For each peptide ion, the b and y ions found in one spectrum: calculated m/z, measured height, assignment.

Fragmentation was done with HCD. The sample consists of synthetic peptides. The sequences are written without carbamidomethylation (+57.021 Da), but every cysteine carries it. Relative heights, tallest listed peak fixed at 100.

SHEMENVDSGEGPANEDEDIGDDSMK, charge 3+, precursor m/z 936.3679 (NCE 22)
(147.113 6) "y1"; (225.098 4) "b2"; (278.153 4) "y2"; (354.141 5) "b3"; (365.185 9) "y3"; (471.685 3) "b8++";
(480.212 11) "y4"; (485.181 4) "b4"; (595.239 10) "y5"; (608.233 10) "b11++"; (614.224 14) "b5"; (636.743 22) "b12++";
(652.261 79) "y6"; (684.267 16) "y12++"; (685.270 11) "b13++"; (720.788 24) "b14++"; (728.267 16) "b6"; (765.345 22) "y7";
(768.312 82) "y14++"; (777.810 20) "b15++"; (796.823 100) "y15++"; (827.335 51) "b7"; (842.331 40) "b16++"; (861.344 9) "y16++";
(880.372 30) "y8"; (889.855 20) "y17++"; (899.845 12) "b17++"; (933.371 20) "y18++"; (942.362 30) "b8"; (964.366 9) "b18++";
(990.884 19) "y19++"; (1009.414 20) "y9"; (1021.879 20) "b19++"; (1029.394 20) "b9"; (1078.422 19) "b20++"; (1086.416 12) "b10";
(1124.441 46) "y10"; (1215.458 56) "b11"; (1253.484 31) "y11"; (1272.480 40) "b12"; (1367.527 28) "y12"; (1369.532 5) "b13";
(1438.564 5) "y13"; (1440.570 10) "b14"; (1535.617 12) "y14"; (1592.638 12) "y15"

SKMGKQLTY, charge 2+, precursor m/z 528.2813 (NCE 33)
(182.081 70) "y1"; (216.134 100) "b2"; (283.129 77) "y2"; (330.679 3) "b6++"; (347.175 35) "b3"; (387.221 5) "b7++";
(396.213 3) "y3"; (404.196 6) "b4"; (420.718 2) "y7++"; (437.744 13) "b8++"; (484.765 17) "y8++"; (524.271 9) "y4";
(532.291 16) "b5"; (652.366 12) "y5"; (660.350 22) "b6"; (709.388 47) "y6"; (773.434 30) "b7"; (840.428 85) "y7";
(874.482 13) "b8"

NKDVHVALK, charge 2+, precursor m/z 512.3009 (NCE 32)
(147.113 100) "y1"; (243.145 16) "b2"; (260.197 40) "y2"; (297.653 14) "b5++"; (331.234 25) "y3"; (347.188 10) "b6++";
(358.172 12) "b3"; (382.706 24) "b7++"; (430.302 15) "y4"; (455.279 39) "y8++"; (567.361 17) "y5"; (594.299 12) "b5";
(666.430 39) "y6"; (693.368 8) "b6"; (764.405 22) "b7"; (781.457 84) "y7"; (877.489 13) "b8"

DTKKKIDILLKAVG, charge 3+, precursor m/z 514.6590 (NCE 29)
(173.092 22) "b3++"; (175.108 48) "y2"; (217.082 15) "b2"; (246.145 9) "y3"; (300.708 7) "y6++"; (301.187 11) "b5++";
(345.177 1) "b3"; (357.250 6) "y7++"; (357.729 49) "b6++"; (374.240 28) "y4"; (415.243 97) "b7++"; (471.305 10) "y9++";
(471.785 100) "b8++"; (473.272 7) "b4"; (487.324 74) "y5"; (528.327 85) "b9++"; (535.353 10) "y10++"; (584.869 49) "b10++";
(599.400 30) "y11++"; (600.408 56) "y6"; (648.916 50) "b11++"; (663.448 27) "y12++"; (684.435 83) "b12++"; (713.492 26) "y7";
(733.969 5) "b13++"; (828.519 10) "y8"; (829.478 10) "b7"; (941.603 2) "y9"; (942.562 6) "b8"; (1055.646 4) "b9";
(1168.730 6) "b10"

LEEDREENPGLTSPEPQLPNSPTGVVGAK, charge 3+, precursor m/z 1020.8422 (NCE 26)
(147.113 5) "y1"; (275.171 12) "y3"; (374.240 10) "y4"; (513.783 18) "y11++"; (570.325 6) "y12++"; (585.257 13) "b10++";
(641.799 3) "b11++"; (682.880 57) "y14++"; (692.323 9) "b12++"; (728.430 12) "y8"; (735.839 6) "b13++"; (795.928 19) "y16++";
(815.462 7) "y9"; (839.444 14) "y17++"; (848.887 4) "b15++"; (901.390 4) "b7"; (961.442 7) "b17++"; (1017.984 9) "b18++";
(1023.547 7) "y21++"; (1026.558 100) "y11"; (1139.642 14) "y12"; (1169.507 7) "b10"; (1282.591 24) "b11"; (1364.753 21) "y14";
(1383.639 10) "b12"; (1470.671 20) "b13"; (1590.849 12) "y16"; (1696.766 16) "b15"

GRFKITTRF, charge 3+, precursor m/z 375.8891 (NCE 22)
(166.086 5) "y1"; (214.130 5) "b2"; (245.150 8) "b4++"; (262.645 4) "y4++"; (301.692 34) "b5++"; (319.187 9) "y5++";
(322.187 2) "y2"; (352.216 4) "b6++"; (423.235 21) "y3"; (456.769 1) "y7++"; (489.293 59) "b4"; (524.283 100) "y4";
(602.377 3) "b5"; (637.367 14) "y5"

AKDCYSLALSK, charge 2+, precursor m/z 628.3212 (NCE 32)
(147.113 26) "y1"; (200.139 42) "b2"; (234.145 72) "y2"; (315.166 21) "b3"; (347.229 27) "y3"; (418.266 27) "y4";
(419.692 2) "b7++"; (455.210 2) "b8++"; (471.242 1) "y8++"; (475.197 5) "b4"; (531.350 9) "y5"; (555.268 1) "b10++";
(592.803 44) "y10++"; (618.382 26) "y6"; (638.260 5) "b5"; (725.292 4) "b6"; (781.445 20) "y7"; (838.376 13) "b7";
(909.413 18) "b8"; (941.476 30) "y8"; (1022.498 12) "b9"; (1056.503 100) "y9"; (1109.530 3) "b10"